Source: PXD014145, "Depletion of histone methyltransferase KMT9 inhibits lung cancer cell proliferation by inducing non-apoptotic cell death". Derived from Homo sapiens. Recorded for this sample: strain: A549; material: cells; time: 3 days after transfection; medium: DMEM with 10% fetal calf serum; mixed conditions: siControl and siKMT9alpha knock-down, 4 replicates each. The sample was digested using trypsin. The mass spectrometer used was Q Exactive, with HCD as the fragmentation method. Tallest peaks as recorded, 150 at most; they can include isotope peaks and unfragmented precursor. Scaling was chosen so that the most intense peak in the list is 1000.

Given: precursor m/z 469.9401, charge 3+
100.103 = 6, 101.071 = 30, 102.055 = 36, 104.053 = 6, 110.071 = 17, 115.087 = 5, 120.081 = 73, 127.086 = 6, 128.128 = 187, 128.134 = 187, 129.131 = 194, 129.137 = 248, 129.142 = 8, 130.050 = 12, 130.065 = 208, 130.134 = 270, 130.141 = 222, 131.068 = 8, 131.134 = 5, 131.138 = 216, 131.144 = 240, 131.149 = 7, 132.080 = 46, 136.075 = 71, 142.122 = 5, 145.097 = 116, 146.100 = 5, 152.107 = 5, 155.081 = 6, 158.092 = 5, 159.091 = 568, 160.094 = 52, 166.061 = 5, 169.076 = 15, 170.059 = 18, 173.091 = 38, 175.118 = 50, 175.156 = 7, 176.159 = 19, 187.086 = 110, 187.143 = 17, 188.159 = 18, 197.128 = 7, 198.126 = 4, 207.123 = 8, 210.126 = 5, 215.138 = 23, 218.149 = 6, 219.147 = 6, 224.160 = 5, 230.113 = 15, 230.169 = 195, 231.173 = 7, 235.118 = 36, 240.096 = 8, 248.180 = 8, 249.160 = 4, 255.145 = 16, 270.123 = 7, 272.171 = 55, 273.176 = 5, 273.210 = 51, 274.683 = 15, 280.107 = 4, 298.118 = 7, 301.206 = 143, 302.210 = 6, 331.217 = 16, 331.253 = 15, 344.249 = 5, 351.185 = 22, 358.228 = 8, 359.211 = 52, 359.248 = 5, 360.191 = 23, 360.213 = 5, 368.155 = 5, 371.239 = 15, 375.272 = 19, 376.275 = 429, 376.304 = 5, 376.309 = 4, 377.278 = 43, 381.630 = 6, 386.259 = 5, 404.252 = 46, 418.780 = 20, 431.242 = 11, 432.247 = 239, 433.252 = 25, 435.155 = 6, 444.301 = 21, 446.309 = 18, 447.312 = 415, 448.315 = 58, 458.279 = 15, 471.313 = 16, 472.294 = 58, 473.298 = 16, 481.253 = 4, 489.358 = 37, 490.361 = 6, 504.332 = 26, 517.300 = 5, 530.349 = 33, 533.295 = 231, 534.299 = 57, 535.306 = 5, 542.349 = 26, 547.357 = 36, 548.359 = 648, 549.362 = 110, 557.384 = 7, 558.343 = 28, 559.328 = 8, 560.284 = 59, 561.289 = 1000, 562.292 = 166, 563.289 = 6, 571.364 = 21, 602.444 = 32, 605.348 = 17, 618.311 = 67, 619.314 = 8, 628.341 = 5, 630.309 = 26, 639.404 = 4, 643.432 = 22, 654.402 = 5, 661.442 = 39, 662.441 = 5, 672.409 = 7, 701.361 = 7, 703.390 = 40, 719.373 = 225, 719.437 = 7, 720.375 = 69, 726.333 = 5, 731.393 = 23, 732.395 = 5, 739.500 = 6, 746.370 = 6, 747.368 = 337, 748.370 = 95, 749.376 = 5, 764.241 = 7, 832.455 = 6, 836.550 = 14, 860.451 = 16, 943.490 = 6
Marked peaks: 376.275 y1; 447.312 y2; 224.160 y2++; 548.359 y3; 274.683 y3++; 661.442 y4; 301.206 b1; 432.247 b2; 561.289 b3; 747.368 b4; 860.451 b5; 359.248 y1-NH3; 530.349 y3-H2O; 643.432 y4-H2O; 943.490 b6-H2O; 273.210 a1; 404.252 a2; 533.295 a3; 719.373 a4; 832.455 a5; 145.097 int(TA-CO); 155.081 int(TA-H2O); 173.091 int(TA); 187.143 int(IT-CO); 197.128 int(IT-H2O); 215.138 int(IT); 102.055 immonium E; 104.053 immonium M; 159.091 immonium W; 230.169 cleaved tag; 128.128 tag reporter; 128.134 tag reporter; 129.131 tag reporter; 129.137 tag reporter; 129.142 tag reporter; 130.134 tag reporter; 130.141 tag reporter; 131.134 tag reporter; 131.138 tag reporter; 131.144 tag reporter; 131.149 tag reporter; 146.100 int(TA-CO) iso1; 160.094 immonium W iso1; 231.173 cleaved tag iso1; 302.210 b1 iso1; 377.278 y1 iso1; 433.252 b2 iso1; 448.315 y2 iso1; 534.299 a3 iso1; 535.306 a3 iso2; 549.362 y3 iso1; 562.292 b3 iso1; 662.441 y4 iso1; 720.375 a4 iso1; 748.370 b4 iso1; 749.376 b4 iso2
Putative peptide: [TMT6plex]-AMEWITAK[TMT6plex] (very strong, 99%)
Modified residues: a TMT 6/10/11-plex tag on the N-terminus and a TMT 6/10/11-plex tag on K8; Molecular formula: C59[13C]8H108N12[15N]2O16S; Theoretical neutral mass: 1406.7998 Da; Intensity explained: 80%; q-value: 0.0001; Observed mass: 1406.798 Da
Apparently also in the isolation window: [TMT6plex]-ELVTQQLPHLLK[TMT6plex] (4+, m/z 470.05): 472.294 b2; 489.358 y2; 571.364 b3; 602.444 y3; 672.409 b4; 739.500 y4; 836.550 y5